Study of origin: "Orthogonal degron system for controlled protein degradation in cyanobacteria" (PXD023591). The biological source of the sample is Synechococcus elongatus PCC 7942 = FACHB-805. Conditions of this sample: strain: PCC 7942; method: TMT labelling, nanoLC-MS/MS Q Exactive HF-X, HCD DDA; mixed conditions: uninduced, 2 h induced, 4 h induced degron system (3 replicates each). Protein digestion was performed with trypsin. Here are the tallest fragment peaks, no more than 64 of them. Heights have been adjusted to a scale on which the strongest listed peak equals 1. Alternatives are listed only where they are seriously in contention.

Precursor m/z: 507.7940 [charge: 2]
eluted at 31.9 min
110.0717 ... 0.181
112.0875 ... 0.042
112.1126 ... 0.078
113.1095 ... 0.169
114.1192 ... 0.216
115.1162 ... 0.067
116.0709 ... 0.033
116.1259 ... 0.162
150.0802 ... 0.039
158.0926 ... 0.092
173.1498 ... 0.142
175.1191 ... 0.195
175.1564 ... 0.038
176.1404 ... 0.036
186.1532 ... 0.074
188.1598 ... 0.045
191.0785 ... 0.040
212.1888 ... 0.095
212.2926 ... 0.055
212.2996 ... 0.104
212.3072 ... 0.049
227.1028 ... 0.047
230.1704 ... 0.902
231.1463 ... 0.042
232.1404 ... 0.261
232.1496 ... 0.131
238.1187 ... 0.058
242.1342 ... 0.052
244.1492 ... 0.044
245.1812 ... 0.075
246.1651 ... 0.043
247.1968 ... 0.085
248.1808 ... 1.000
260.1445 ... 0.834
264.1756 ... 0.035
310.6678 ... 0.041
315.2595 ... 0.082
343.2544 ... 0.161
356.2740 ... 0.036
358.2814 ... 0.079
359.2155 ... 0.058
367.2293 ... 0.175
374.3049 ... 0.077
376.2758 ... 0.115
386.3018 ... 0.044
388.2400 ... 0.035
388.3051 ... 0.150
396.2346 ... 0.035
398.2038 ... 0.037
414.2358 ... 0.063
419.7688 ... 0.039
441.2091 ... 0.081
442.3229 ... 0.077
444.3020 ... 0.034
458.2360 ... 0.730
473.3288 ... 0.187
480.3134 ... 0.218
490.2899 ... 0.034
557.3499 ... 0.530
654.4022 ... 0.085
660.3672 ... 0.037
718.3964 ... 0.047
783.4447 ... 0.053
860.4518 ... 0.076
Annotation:
112.0875	R-17 immonium
158.0926	y1-17
175.1191	y1
230.1704	cleaved tag
232.1404	y2
315.2595	a1
343.2544	b1
441.2091	y4-17
442.3229	b2
458.2360	y4
557.3499	b3
654.4022	b4
783.4447	b5
Peptide call: [+229.1629]-LVDPEGR, 99%
Modified residues: a TMT 6/10/11-plex tag on the N-terminus
Formula: C41[13C]4H76N11[15N]O14
Error: +2.6 ppm
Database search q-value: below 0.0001